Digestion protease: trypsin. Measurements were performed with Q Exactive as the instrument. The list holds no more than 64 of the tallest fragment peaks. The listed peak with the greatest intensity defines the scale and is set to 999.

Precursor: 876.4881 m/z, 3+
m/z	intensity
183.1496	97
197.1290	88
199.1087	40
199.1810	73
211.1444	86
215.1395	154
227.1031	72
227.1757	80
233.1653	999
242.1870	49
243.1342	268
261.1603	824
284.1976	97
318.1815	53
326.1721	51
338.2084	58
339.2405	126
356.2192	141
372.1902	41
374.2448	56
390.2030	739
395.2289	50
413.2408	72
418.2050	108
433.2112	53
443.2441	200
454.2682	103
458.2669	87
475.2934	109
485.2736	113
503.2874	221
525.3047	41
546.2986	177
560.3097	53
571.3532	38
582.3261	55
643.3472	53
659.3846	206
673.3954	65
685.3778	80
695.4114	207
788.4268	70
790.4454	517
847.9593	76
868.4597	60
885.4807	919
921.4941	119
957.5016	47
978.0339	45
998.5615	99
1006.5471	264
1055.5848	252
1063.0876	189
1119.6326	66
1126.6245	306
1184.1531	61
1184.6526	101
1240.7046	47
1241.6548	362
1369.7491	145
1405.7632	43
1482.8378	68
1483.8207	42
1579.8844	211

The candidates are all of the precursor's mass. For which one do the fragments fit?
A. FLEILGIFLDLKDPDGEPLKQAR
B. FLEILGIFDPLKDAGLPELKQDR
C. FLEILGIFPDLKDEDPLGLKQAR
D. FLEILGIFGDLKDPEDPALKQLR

Answer B: FLEILGIFDPLKDAGLPELKQDR. Counting the matched b and y ions gives 12 for A, 27 for B, 17 for C and 12 for D.

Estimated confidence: 99%
Assignments:
- 183.1496: int(PL-CO)
- 199.1087: int(PE-CO)
- 199.1810: int(IL-CO)
- 211.1444: int(PL)
- 215.1395: int(LE-CO)
- 227.1031: int(PE)
- 227.1757: int(IL)
- 233.1653: a2
- 242.1870: int(LK)
- 243.1342: int(LE)
- 261.1603: b2
- 284.1976: int(ILG)
- 318.1815: int(GIF)
- 326.1721: int(DPL)
- 338.2084: int(LEI-H2O)
- 339.2405: int(PLK)
- 356.2192: int(LEI)
- 372.1902: b3-H2O
- 390.2030: b3
- 413.2408: int(EILG)
- 418.2050: y3
- 433.2112: int(GIFD)
- 443.2441: y7^2
- 454.2682: int(DPLK)
- 475.2934: a4
- 485.2736: b4-H2O
- 503.2874: b4
- 525.3047: int(PLKDA)
- 546.2986: y4
- 582.3261: int(PLKDAG)
- 659.3846: y5
- 673.3954: b6
- 685.3778: y12^2
- 788.4268: y6
- 790.4454: y14^2
- 847.9593: y15^2
- 868.4597: y7-NH3
- 885.4807: y7
- 921.4941: y16^2
- 978.0339: y17^2
- 998.5615: y8
- 1006.5471: y18^2
- 1055.5848: y9
- 1063.0876: y19^2
- 1119.6326: y20^2
- 1126.6245: y10
- 1184.1531: y21^2
- 1184.6526: y21^2 isotope
- 1240.7046: y22^2
- 1241.6548: y11
- 1369.7491: y12
- 1482.8378: y13
- 1483.8207: b13-H2O
- 1579.8844: y14